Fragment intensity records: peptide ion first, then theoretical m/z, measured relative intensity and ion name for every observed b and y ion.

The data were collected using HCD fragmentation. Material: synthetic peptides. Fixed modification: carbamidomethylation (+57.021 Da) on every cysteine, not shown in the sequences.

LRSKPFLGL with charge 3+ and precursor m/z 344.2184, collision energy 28
132.10[100] <y1>
189.12[31] <y2>
270.19[13] <b2>
357.22[24] <b3>
365.22[38] <b6^2>
421.77[11] <b7^2>
450.28[27] <b8^2>
485.32[17] <b4>
729.44[9] <b6>

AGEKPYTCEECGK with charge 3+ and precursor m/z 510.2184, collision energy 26
129.07[30] <b2>
147.11[7] <y1>
204.13[9] <y2>
258.11[7] <b3>
364.16[18] <y3>
374.19[13] <b7^2>
391.64[19] <y6^2>
442.17[13] <y7^2>
493.21[28] <y4>
622.25[52] <y5>
636.27[22] <y10^2>
646.32[33] <b6>
700.79[47] <y11^2>
729.31[100] <y12^2>
747.37[24] <b7>
782.28[52] <y6>
1143.44[18] <y9>

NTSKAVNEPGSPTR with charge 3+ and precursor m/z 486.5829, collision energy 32
175.12[7] <y1>
187.11[2] <y3^2>
216.10[14] <b2>
307.67[59] <y6^2>
373.22[26] <y3>
460.25[12] <y4>
502.26[3] <b5>
517.27[43] <y5>
601.33[10] <b6>
614.33[100] <y6>
621.83[10] <y12^2>
715.37[8] <b7>
743.37[6] <y7>
844.42[6] <b8>
857.41[4] <y8>
956.48[3] <y9>
1027.52[3] <y10>

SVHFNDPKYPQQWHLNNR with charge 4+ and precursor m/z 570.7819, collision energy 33
175.12[18] <y1>
187.11[9] <b2>
324.17[31] <b3>
398.20[15] <y9^3>
403.20[15] <y3>
420.22[3] <y6^2>
471.24[13] <b4>
484.25[6] <y7^2>
495.26[8] <y11^3>
516.29[31] <y4>
527.61[56] <y12^3>
543.26[4] <b13^3>
548.28[9] <y8^2>
585.28[5] <b5>
596.80[100] <y9^2>
652.99[6] <y15^3>
653.35[39] <y5>
657.32[7] <b11^2>
678.33[68] <y10^2>
698.67[6] <y16^3>
700.30[58] <b6>
742.38[23] <y11^2>
790.91[15] <y12^2>
839.43[26] <y6>
905.44[4] <y14^2>
925.45[5] <b8>
967.49[19] <y7>
1192.60[7] <y9>

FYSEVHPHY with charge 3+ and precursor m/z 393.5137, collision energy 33
182.08[26] <y1>
277.13[10] <y4^2>
311.14[2] <b2>
319.14[61] <y2>
326.66[9] <y5^2>
382.17[8] <b6^2>
416.19[100] <y3>
434.70[9] <y7^2>
553.25[8] <y4>
652.32[11] <y5>
763.34[4] <b6>
781.36[7] <y6>
868.39[23] <y7>

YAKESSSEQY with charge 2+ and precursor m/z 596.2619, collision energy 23
182.08[62] <y1>
235.11[30] <b2>
310.14[70] <y2>
441.70[8] <b8^2>
505.72[100] <b9^2>
579.28[19] <b5>
666.31[13] <b6>
753.34[15] <b7>
882.38[53] <b8>
957.42[37] <y8>
1010.44[61] <b9>
1028.45[12] <y9>

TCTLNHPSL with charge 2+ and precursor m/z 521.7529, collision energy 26
110.07[1] <immonium H>
132.10[2] <y1>
219.13[4] <y2>
262.09[50] <b2>
316.19[23] <y3>
363.13[8] <b3>
453.25[7] <y4>
456.21[4] <b8^2>
471.23[23] <y8^2>
567.29[17] <y5>
680.37[21] <y6>
727.32[11] <b6>
781.42[100] <y7>
941.45[6] <y8>

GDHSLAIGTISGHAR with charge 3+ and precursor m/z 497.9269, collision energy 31
173.06[1] <b2>
175.12[6] <y1>
192.11[3] <y3^2>
220.62[3] <y4^2>
246.16[4] <y2>
264.14[12] <y5^2>
310.11[7] <b3>
320.68[11] <y6^2>
347.68[1] <b7^2>
371.20[4] <y7^2>
376.19[1] <b8^2>
383.21[7] <y3>
397.15[6] <b4>
399.71[7] <y8^2>
426.71[2] <b9^2>
440.24[27] <y4>
456.26[3] <y9^2>
510.23[9] <b5>
526.77[1] <b11^2>
527.27[100] <y5>
548.32[1] <y11^2>
581.27[29] <b6>
591.83[1] <y12^2>
640.35[21] <y6>
659.33[1] <b14^2>
660.36[1] <y13^2>
694.35[12] <b7>
741.40[6] <y7>
751.37[9] <b8>
798.42[18] <y8>
852.42[12] <b9>
911.51[1] <y9>
982.54[1] <y10>

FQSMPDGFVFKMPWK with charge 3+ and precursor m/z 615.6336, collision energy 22
147.11[1] <y1>
276.13[29] <b2>
363.17[4] <b3>
418.73[1] <y6^2>
430.24[1] <y3>
468.26[1] <y7^2>
494.21[1] <b4>
561.29[2] <y4>
570.31[3] <y9^2>
676.35[32] <y11^2>
689.38[1] <y5>
741.87[9] <y12^2>
785.38[100] <y13^2>
836.45[3] <y6>
849.41[4] <y14^2>
935.52[1] <y7>
1351.69[1] <y11>

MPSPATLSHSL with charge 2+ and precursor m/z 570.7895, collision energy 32
110.07[19] <immonium H>
132.10[38] <y1>
219.13[17] <y2>
229.10[31] <b2>
316.13[64] <b3>
356.19[22] <y3>
413.23[75] <y8^2>
443.22[23] <y4>
456.74[13] <y9^2>
461.73[9] <b9^2>
505.27[47] <y10^2>
556.31[15] <y5>
657.36[28] <y6>
728.39[22] <y7>
785.39[6] <b8>
825.45[100] <y8>
912.48[57] <y9>
922.45[6] <b9>
1009.53[47] <y10>

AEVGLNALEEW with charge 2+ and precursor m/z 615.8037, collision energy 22
201.09[19] <b2>
205.10[100] <y1>
300.16[9] <b3>
334.14[29] <y2>
463.18[15] <y3>
470.26[13] <b5>
576.27[20] <y4>
584.30[17] <b6>
647.30[11] <y5>
655.34[27] <b7>
761.35[22] <y6>
768.43[15] <b8>
897.47[28] <b9>
1026.51[58] <b10>

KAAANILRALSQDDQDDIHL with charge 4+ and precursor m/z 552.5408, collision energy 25
132.10[3] <y1>
200.14[1] <b2>
228.63[1] <b5^2>
269.16[18] <y2>
271.18[3] <b3>
285.17[2] <b6^2>
303.86[1] <b9^3>
306.65[2] <y5^2>
341.55[1] <b10^3>
341.72[4] <b7^2>
342.21[3] <b4>
370.56[4] <b11^3>
370.68[12] <y6^2>
382.24[14] <y3>
413.25[2] <b12^3>
419.77[10] <b8^2>
428.20[9] <y7^2>
451.59[5] <b13^3>
455.29[13] <b9^2>
456.26[12] <b5>
485.71[5] <y8^2>
489.94[6] <b14^3>
497.27[24] <y4>
511.83[100] <b10^2>
532.62[2] <b15^3>
549.74[1] <y9^2>
555.34[59] <b11^2>
569.34[15] <b6>
570.96[2] <b16^3>
593.25[2] <y10^2>
612.30[65] <y5>
619.37[48] <b12^2>
676.89[47] <b13^2>
692.69[1] <b19^3>
734.40[41] <b14^2>
740.36[25] <y6>
798.43[2] <b15^2>
819.91[2] <y14^2>
855.38[11] <y7>
913.46[2] <b17^2>
970.41[10] <y8>
1022.65[1] <b10>

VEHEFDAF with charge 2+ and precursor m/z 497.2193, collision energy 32
166.09[100] <y1>
229.12[1] <b2>
237.12[12] <y2>
366.18[20] <b3>
379.16[7] <b6^2>
383.16[1] <y6^2>
414.68[1] <b7^2>
495.22[22] <b4>
642.29[9] <b5>
757.32[45] <b6>
765.32[1] <y6>
828.35[21] <b7>

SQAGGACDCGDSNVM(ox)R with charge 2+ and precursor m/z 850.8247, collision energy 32
216.10[100] <b2>
287.14[27] <b3>
322.15[22] <y2>
622.30[33] <y5>
743.28[20] <y14^2>
794.35[33] <y7>
954.38[37] <y8>
1069.40[27] <y9>
1229.43[18] <y10>
1414.51[32] <y13>
1485.55[23] <y14>